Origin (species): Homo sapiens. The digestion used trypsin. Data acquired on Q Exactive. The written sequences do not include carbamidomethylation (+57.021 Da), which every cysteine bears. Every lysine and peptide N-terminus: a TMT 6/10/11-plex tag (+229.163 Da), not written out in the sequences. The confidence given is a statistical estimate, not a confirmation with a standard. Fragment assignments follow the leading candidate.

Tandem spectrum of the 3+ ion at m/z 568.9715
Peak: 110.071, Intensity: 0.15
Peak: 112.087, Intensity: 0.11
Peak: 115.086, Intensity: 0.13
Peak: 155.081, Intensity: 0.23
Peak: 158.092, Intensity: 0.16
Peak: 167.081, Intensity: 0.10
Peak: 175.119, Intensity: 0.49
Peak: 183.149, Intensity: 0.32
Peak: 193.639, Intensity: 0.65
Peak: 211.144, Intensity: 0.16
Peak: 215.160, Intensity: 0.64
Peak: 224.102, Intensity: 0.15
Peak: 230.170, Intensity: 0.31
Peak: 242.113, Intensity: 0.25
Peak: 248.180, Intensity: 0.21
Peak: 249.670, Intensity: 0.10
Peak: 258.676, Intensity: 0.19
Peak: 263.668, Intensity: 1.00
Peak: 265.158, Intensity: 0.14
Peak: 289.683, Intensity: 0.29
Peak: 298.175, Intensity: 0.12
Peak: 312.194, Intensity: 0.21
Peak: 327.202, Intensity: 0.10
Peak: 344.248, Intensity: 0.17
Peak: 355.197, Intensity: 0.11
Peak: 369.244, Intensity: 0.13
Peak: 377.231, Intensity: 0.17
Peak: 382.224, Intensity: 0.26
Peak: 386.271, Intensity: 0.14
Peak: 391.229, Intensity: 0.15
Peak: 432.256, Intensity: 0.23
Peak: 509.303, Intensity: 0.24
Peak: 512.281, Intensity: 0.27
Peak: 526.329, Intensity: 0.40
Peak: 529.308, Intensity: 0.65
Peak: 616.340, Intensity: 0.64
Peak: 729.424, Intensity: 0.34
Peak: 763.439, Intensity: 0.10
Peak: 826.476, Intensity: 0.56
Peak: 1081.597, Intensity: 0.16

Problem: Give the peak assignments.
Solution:
* 112.087 = imm(R-17)
* 155.081 = PG internal
* 158.092 = y1-17
* 175.119 = y1
* 183.149 = PL-28 internal
* 193.639 = b1^2+
* 211.144 = PL internal
* 224.102 = SPG-18 internal
* 230.170 = intact tag
* 242.113 = SPG internal
* 263.668 = b3-98^2+
* 265.158 = y5^2+
* 298.175 = PLS internal
* 312.194 = b4-98^2+
* 355.197 = LSPG internal
* 386.271 = b1
* 391.229 = b6-98^2+
* 432.256 = y4
* 512.281 = y5-17
* 526.329 = b3-98
* 529.308 = y5
* 616.340 = y6
* 729.424 = y7
* 826.476 = y8
* 1081.597 = y11

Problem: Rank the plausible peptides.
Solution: RAS[+79.9663]PGTPLSPGSLR
ID confidence: 99%

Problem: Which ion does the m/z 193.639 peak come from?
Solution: That's b1^2+ at m/z 193.639, in other words the first residue (R), charge 2+.

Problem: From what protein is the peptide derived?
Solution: Solute carrier organic anion transporter family member 4A1 (SLCO4A1, Q96BD0), residues 32 to 45.

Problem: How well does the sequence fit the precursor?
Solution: The theoretical m/z is 568.9714, which gives an error of +0.2 ppm.

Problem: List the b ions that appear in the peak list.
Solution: b1.